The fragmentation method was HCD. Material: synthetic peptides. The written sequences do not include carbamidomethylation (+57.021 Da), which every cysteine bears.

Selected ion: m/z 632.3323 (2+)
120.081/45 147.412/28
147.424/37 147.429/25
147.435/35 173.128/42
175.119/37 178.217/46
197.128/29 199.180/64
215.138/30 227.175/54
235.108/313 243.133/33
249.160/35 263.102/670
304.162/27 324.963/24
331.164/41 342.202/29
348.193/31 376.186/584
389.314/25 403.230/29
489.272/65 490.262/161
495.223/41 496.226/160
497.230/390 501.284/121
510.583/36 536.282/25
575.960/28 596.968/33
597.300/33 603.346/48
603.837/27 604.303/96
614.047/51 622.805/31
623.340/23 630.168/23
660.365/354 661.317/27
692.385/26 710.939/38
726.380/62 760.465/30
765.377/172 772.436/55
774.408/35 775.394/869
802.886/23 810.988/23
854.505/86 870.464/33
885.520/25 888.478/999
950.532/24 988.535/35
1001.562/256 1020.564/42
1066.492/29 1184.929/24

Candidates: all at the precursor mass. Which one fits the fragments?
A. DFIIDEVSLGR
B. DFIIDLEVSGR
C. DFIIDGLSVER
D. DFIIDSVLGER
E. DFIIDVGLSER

C, that is, DFIIDGLSVER. Series b and y, matched ions: 10 for A, 10 for B, 16 for C, 11 for D and 11 for E.

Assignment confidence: confident
Peak annotations:
mz,ion
175.119,y1 +R
304.162,y2 +E
403.230,y3 +V
490.262,y4 +S
603.346,y5 +L
660.365,y6 +G
775.394,y7 +D
888.478,y8 +I
1001.562,y9 +I
501.284,y9++
263.102,b2 +DF
376.186,b3 +I
489.272,b4 +I
604.303,b5 +D
661.317,b6 +G
774.408,b7 +L
870.464,y8-H2O
235.108,a2
348.193,a3
199.180,internal II-CO
227.175,internal II
342.202,internal IID
120.081,imm. F